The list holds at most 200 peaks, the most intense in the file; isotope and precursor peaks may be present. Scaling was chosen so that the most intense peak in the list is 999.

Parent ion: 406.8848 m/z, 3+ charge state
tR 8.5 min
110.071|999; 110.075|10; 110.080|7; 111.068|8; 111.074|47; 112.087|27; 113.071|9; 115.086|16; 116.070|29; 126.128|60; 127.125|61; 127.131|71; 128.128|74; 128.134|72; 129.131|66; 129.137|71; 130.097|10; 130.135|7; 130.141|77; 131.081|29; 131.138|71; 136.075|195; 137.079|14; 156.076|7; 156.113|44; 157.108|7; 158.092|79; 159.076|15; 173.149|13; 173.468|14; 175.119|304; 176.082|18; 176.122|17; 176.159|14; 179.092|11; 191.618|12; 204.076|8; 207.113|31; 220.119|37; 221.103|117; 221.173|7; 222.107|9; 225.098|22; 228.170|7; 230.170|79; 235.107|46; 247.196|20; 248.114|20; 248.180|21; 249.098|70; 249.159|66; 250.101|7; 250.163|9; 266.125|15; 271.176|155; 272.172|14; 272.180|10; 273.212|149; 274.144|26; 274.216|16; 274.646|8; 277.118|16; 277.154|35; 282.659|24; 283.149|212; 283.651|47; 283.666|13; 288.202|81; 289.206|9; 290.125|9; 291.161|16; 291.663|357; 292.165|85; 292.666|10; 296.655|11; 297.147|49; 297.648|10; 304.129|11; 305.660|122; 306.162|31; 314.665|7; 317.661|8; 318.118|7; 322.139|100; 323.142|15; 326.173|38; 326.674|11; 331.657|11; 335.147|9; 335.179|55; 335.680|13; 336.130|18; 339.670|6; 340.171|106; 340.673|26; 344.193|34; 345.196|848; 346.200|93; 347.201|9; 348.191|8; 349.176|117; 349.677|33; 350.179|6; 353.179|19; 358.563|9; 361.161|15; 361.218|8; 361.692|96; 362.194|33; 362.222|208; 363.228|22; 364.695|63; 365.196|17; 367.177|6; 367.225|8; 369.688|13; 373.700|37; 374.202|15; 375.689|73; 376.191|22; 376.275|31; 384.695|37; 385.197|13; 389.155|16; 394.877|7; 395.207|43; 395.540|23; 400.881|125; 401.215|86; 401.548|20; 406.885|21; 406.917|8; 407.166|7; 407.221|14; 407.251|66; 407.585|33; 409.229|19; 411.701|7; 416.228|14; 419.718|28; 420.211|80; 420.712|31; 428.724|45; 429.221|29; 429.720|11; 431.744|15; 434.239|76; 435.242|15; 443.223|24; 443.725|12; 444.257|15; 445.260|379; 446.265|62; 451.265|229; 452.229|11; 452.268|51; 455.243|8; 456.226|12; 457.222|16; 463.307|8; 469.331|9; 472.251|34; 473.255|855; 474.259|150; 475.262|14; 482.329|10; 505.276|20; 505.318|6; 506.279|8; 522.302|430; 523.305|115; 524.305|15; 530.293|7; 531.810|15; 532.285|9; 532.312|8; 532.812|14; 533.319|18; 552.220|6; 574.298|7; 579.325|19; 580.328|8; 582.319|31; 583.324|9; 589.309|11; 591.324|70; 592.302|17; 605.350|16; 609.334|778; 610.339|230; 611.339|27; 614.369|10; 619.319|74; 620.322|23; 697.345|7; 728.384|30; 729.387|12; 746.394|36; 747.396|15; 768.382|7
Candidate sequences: {"[TMT6plex]-DQHSAYLR": 0.99}
Modified residues: a TMT 6/10/11-plex tag on the N-terminus | Chemical formula: C50[13C]4H84N15[15N]O16 | Calculated mass: 1217.6356 Da | Precursor mass error: -2.5 ppm | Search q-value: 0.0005 | Protein's organism: Chaetomium thermophilum
Ion assignments:
- y1, 175.119
- y2, 288.202
- y3, 451.265
- y4, 522.302
- y5, 609.334
- y6, 746.394
- y6^2+, 373.700
- b1, 345.196
- b2, 473.255
- b3^2+, 305.660
- b4, 697.345
- b4^2+, 349.176
- b5, 768.382
- b5^2+, 384.695
- y1-18, 157.108
- y1-17, 158.092
- y2-17, 271.176
- y3-17, 434.239
- y4-17, 505.276
- y5-18, 591.324
- y6-18, 728.384
- y6-18^2+, 364.695
- y7-18^2+, 428.724
- b2-18, 455.243
- b2-17, 456.226
- b3-18, 592.302
- b3-18^2+, 296.655
- b3-17^2+, 297.147
- b4-18^2+, 340.171
- b5-18^2+, 375.689
- b6-18^2+, 457.222
- a2, 445.260
- a3, 582.319
- p-18^3+, 400.881
- p^3+, 406.885
- int. SA-28, 131.081
- int. SA, 159.076
- int. AY-28, 207.113
- int. HS, 225.098
- int. AY, 235.107
- int. YL-28, 249.159
- int. QH, 266.125
- int. YL, 277.154
- int. SAY-18, 304.129
- int. SAY, 322.139
- int. AYL, 348.191
- immonium H, 110.071
- immonium R-17, 112.087
- immonium Y, 136.075
- intact tag, 230.170
- reporter ion, 126.128
- reporter ion, 127.125
- reporter ion, 127.131
- reporter ion, 128.128
- reporter ion, 128.134
- reporter ion, 129.131
- reporter ion, 129.137
- reporter ion, 130.135
- reporter ion, 130.141
- reporter ion, 131.138
- immonium Y isotope, 137.079
- y1 isotope, 176.122
- int. YL-28 isotope, 250.163
- y2-17 isotope, 272.180
- y2 isotope, 289.206
- b3-17^2+ isotope, 297.648
- b3^2+ isotope, 306.162
- int. SAY isotope, 323.142
- b4-18^2+ isotope, 340.673
- b1 isotope, 346.200
- b1 2nd isotope, 347.201
- b4^2+ isotope, 349.677
- b4^2+ 2nd isotope, 350.179
- y6-18^2+ isotope, 365.196
- y6^2+ isotope, 374.202
- b5-18^2+ isotope, 376.191
- b5^2+ isotope, 385.197
- p-18^3+ isotope, 401.215
- p-18^3+ 2nd isotope, 401.548
- p^3+ isotope, 407.221
- y3-17 isotope, 435.242
- a2 isotope, 446.265
- y3 isotope, 452.268
- b2 isotope, 474.259
- b2 2nd isotope, 475.262
- y4-17 isotope, 506.279
- y4 isotope, 523.305
- y4 2nd isotope, 524.305
- a3 isotope, 583.324
- y5 isotope, 610.339
- y5 2nd isotope, 611.339
- y6-18 isotope, 729.387
- y6 isotope, 747.396

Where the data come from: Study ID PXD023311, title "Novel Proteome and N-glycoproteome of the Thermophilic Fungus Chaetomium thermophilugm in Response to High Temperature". Sample from Thermochaetoides thermophila. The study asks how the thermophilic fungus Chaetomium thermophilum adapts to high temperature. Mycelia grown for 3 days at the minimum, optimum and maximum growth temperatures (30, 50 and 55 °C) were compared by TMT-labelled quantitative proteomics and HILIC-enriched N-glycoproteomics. Sample conditions: strain: CGMCC 3.17990; material: mycelium; medium: CCM medium; time: 3 days growth; temperature: 30, 50 and 55 °C mixed in one TMT set; fraction: 16. Protease used: trypsin. Fragment spectra were generated by HCD and measured on Q Exactive Plus.